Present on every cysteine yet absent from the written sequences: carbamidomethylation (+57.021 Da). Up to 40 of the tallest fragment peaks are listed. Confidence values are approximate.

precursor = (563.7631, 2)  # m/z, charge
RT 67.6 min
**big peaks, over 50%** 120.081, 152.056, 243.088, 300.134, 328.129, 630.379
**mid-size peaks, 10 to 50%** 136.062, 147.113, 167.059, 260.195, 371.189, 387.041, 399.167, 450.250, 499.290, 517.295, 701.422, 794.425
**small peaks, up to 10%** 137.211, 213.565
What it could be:
#1 (-17.03)-QS(+79.97)FALEQLK (confidence 99%)
Elemental formula: C48H76N11O18P
Mass error: +0.8 ppm
Taxon: Homo sapiens
Measured neutral mass: 1125.512 Da
Residues whose order the peaks leave open: Q1-F3, E6-Q7
Peak labels: y1 = 147.113, y2 = 260.195, y4 = 517.295, y5 = 630.379, y6 = 701.422, y4-H2O = 499.290, b3-H3PO4 = 328.129, b4-H3PO4 = 399.167, int(LEQ) = 371.189, immonium F = 120.081

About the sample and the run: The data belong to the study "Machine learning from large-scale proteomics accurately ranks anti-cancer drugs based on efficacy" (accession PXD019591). The sample analysed here came from Homo sapiens. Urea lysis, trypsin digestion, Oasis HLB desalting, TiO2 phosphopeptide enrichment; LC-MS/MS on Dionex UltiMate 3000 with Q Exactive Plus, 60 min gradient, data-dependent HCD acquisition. Sample details: material: cancer cell line. Digestion protease: trypsin. The instrument used was Q Exactive Plus.